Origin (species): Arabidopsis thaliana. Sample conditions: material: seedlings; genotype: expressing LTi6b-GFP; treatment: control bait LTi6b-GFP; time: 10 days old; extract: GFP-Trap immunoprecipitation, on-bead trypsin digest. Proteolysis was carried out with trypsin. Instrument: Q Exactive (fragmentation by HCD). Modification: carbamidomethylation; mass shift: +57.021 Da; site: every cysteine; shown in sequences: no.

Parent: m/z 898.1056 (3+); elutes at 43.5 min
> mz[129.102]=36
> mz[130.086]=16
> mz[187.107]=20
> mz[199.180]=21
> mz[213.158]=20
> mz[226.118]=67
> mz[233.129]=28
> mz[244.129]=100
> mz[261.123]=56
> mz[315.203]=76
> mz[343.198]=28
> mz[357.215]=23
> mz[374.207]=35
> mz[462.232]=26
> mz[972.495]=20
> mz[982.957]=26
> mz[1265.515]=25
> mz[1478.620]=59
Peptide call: VSGVLSNAPYLLNVDCDHYINNSK
Reliability: probable, 90%
PTMs: only the fixed ones | Mass error: -0.5 ppm | Explained intensity: 94% | Backbone bonds with an ion: 7 of 23 | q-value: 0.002 | Neutral mass: 2691.295 Da | Residues whose order the peaks leave open: V1-S2, L5-A8, P9-L12, N13-V14, D15-I20, N21-K24
Annotated peaks: y1-H2O = 129.10, y1-NH3 = 130.09, b2 = 187.11, VL internal = 213.16, b3-H2O = 226.12, PY-CO internal = 233.13, b3 = 244.13, PY internal = 261.12, a4 = 315.20, b4 = 343.20, SGVL internal = 357.22, PYL internal = 374.21, y4 = 462.23, y16++ = 982.96, y10 = 1265.52, y12 = 1478.62